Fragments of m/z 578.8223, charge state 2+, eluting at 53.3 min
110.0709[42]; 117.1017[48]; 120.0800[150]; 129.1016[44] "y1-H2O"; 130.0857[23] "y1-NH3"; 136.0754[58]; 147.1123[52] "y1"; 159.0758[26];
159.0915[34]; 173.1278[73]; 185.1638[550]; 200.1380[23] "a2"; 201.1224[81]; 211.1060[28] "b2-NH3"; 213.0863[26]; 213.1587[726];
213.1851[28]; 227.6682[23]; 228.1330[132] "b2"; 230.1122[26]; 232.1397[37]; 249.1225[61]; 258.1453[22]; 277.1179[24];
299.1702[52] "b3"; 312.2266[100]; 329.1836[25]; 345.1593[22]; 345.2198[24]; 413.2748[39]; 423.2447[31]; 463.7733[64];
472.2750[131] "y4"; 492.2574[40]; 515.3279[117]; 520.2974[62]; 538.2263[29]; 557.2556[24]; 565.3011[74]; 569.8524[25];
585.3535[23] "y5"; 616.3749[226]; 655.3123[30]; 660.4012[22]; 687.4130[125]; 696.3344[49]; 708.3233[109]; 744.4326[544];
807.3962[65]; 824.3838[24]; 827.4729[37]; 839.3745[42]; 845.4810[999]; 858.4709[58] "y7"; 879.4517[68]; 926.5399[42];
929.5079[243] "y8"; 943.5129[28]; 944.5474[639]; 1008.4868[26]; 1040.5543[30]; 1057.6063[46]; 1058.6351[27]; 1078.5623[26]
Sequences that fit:
- VQALC[+57.0215]LPLDK	fairly high
Mods: carbamidomethylation on C5
Elemental formula: C51H89N13O15S
Calculated mass: 1155.6322 Da
Mass error: -1.8 ppm
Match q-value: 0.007
Source protein: Plasmalemma vesicle-associated protein (PLVAP, Q9BX97)
Residues: 221-230
Neutral mass: 1155.630 Da

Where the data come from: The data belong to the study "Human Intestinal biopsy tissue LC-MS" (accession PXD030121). The sample derives from Homo sapiens. Sample details: material: colon biopsy tissue; clinical group: severe ulcerative colitis; treatment: none (no infliximab history). Digestion: trypsin. Fragment spectra were generated by HCD and measured on Orbitrap Exploris 480.